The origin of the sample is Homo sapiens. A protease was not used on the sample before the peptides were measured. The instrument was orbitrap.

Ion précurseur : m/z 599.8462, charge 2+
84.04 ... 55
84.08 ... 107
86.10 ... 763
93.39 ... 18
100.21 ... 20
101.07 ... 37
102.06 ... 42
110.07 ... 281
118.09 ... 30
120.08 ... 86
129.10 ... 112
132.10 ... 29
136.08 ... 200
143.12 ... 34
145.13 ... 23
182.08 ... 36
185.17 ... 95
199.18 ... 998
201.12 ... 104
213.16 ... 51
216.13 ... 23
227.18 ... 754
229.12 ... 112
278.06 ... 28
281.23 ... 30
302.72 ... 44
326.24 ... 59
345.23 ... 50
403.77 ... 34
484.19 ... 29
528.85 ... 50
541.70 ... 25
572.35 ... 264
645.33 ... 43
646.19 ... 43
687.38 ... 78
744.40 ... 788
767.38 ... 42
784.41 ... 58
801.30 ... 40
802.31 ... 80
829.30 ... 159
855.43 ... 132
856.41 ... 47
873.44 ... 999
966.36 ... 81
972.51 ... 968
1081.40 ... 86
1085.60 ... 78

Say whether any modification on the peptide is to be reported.
Negative.

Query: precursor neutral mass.
M = (m/z − 1.00728) × 2 = 1197.678 Da.

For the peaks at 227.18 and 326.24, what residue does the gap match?
Subtraction gives 99.06, which matches the residue mass of valine (V) (99.07).

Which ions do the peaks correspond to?
84.04 [E-H2O immonium]; 86.10 [L/I immonium]; 102.06 [E immonium]; 118.09 [y1]; 185.17 [int. LV-CO]; 199.18 [a2]; 201.12 [int. VE-CO]; 213.16 [int. LV]; 227.18 [b2]; 229.12 [int. VE]; 326.24 [b3]; 345.23 [y3]; 572.35 [y5]; 687.38 [y6]; 744.40 [y7]; 855.43 [y8-H2O]; 873.44 [y8]; 972.51 [y9]; 1085.60 [y10]

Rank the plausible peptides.
LLVEGDNLRAV
Match probability: 0.99
Alternative assignments: -

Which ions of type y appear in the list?
y1, y3, y5, y6, y7, y8, y9 and y10.

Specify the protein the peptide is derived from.
DNA-directed RNA polymerase III subunit RPC1 (POLR3A, O14802), residues 1225 to 1235.